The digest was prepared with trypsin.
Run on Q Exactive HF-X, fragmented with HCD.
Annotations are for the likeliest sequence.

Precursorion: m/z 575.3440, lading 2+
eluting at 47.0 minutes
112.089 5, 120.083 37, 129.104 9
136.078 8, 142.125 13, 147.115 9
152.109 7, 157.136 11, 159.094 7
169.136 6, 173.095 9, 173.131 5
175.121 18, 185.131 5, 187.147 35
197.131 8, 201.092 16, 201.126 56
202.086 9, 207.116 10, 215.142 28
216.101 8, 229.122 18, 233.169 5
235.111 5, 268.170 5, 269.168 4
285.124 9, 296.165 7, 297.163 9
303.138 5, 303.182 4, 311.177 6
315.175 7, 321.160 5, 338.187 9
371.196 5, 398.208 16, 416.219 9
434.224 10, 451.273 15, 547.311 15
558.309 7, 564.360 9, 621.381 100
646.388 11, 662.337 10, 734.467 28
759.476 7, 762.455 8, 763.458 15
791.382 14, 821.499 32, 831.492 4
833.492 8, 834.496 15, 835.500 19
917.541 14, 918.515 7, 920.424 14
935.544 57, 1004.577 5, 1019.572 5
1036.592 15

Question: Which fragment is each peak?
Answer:
- y1, 175.121
- y2, 338.187
- y3, 451.273
- y4, 564.360
- y5, 621.381
- y6, 734.467
- y7, 821.499
- y8, 935.544
- y9, 1036.592
- b2, 215.142
- b4, 416.219
- y2-17, 321.160
- y8-18, 917.541
- y8-17, 918.515
- y9-17, 1019.572
- b2-18, 197.131
- b3-18, 311.177
- b4-18, 398.208
- a2, 187.147
- int. SI-28, 173.131
- int. SI, 201.126
- int. NS, 202.086
- int. TN, 216.101
- imm R-17, 112.089
- imm Y, 136.078

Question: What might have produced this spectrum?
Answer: LTNSIGIIYR - 99%

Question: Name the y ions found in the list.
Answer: y1, y2, y3, y4, y5, y6, y7, y8 and y9.

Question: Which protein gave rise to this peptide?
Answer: LysR family transcriptional regulator (BTBSAS_20167, A0A1D2KZ27, Brochothrix thermosphacta), residues 262 to 271.

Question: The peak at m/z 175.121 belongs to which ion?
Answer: mz=175.121; ion=y1; description=the last residue (R), charge 1+

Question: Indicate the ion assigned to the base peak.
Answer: m/z 621.381, ion y5, the last 5 residues (GIIYR), charge 1+.